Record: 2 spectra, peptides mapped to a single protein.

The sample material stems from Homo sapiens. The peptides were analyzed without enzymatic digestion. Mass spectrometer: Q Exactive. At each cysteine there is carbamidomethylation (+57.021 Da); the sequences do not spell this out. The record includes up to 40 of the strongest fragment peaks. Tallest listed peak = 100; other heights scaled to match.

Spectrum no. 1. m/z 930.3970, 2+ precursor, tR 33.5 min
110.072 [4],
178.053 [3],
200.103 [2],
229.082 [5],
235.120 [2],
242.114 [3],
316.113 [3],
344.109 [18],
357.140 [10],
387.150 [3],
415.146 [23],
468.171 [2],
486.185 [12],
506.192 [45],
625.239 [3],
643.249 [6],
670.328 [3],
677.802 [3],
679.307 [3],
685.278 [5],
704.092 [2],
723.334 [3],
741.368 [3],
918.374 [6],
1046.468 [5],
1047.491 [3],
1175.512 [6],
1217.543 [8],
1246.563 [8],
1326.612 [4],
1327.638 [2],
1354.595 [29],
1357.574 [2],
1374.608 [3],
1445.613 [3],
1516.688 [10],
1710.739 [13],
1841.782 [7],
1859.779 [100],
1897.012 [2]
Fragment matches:
- immonium H, 110.072
- int AQ, 200.103
- b2, 229.082
- int HP, 235.120
- int PGS, 242.114
- a3, 316.113
- b3, 344.109
- int PGSD, 357.140
- a4, 387.150
- b4, 415.146
- b5-H2O, 468.171
- b5, 486.185
- y5, 506.192
- y6-H2O, 625.239
- y6, 643.249
- b12++, 677.802
- b7, 685.278
- y13++, 723.334
- y8, 918.374
- y9, 1046.468
- y10, 1175.512
- b11, 1217.543
- y11, 1246.563
- a12, 1326.612
- b12, 1354.595
- y12-NH3, 1357.574
- y12, 1374.608
- y14, 1516.688
- b16, 1710.739
- prec, 1859.779
Ranked matches:
#1 [Acetyl]-GEDAAQAEKFQHPGSDM	confident, 99%

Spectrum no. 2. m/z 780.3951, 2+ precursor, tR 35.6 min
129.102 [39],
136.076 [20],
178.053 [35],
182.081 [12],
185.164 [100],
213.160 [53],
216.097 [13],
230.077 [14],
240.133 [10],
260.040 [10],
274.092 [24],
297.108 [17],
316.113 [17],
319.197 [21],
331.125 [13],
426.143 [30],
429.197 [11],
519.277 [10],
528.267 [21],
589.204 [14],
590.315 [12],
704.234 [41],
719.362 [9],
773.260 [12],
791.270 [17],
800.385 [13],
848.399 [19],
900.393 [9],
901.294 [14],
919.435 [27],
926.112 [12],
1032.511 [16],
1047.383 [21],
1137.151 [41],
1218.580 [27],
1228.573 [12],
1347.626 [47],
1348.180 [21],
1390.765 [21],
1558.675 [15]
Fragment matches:
- a2, 185.164
- b2, 213.160
- int EGE, 316.113
- y3, 319.197
- int EGEI, 429.197
- y5, 519.277
- b5, 528.267
- y6, 590.315
- y7, 719.362
- y8, 848.399
- y9, 919.435
- y10, 1032.511
- y12, 1218.580
- y13, 1347.626
Ranked matches:
#1 LVEGEIAEEAAEKAT	confident, 99%

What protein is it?
Caveolae-associated protein 2 (CAVIN2, O95810).

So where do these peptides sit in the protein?
GEDAAQAEKFQHPGSDM (2-18), LVEGEIAEEAAEKAT (346-360).

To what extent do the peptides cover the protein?
32/425 residues (8%).